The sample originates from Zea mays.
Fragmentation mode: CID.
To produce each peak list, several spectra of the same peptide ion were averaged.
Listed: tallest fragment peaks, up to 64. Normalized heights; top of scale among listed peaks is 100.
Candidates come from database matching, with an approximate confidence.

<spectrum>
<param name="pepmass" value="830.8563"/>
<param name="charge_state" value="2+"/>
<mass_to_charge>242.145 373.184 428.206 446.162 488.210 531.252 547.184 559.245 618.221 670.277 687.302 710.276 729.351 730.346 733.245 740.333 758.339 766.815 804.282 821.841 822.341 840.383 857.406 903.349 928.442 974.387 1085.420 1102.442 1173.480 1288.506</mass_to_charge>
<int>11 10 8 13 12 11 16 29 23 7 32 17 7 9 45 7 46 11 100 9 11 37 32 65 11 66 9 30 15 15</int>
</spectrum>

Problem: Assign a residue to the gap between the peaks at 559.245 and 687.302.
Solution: That is a gap of 128.057, so it matches glutamine (Q) (residue mass 128.059).

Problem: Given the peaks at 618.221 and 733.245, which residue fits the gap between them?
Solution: The spacing comes out at 115.024. That corresponds to aspartate (D), residue mass 115.027.

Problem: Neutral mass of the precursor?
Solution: 1659.698 Da, obtained as 2 × (m/z − 1.00728).

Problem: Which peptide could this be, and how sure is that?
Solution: GAIMDAQAVADAC[Carbamidomethyl]SSGH 0.99

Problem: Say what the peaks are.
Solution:
* 547.184 = y5
* 618.221 = y6
* 733.245 = y7
* 804.282 = y8
* 903.349 = y9
* 974.387 = y10
* 1102.442 = y11
* 1173.480 = y12
* 1288.506 = y13
* 710.276 = y14^2+
* 766.815 = y15^2+
* 242.145 = b3
* 373.184 = b4
* 488.210 = b5
* 559.245 = b6
* 687.302 = b7
* 758.339 = b8
* 857.406 = b9
* 928.442 = b10
* 1085.420 = y11-NH3
* 670.277 = b7-NH3
* 740.333 = b8-H2O
* 840.383 = b9-NH3
* 531.252 = a6
* 730.346 = a8
* 821.841 = precursor-H2O^2+
* 446.162 = internal-MDAQ
* 822.341 = precursor-H2O^2+ 13C

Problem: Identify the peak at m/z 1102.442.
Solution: Identity of m/z 1102.442: y11 - the last 11 residues (QAVADACSSGH), charge 1+.

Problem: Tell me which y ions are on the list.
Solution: y5, y6, y7, y8, y9, y10, y11, y12, y13, y14 and y15.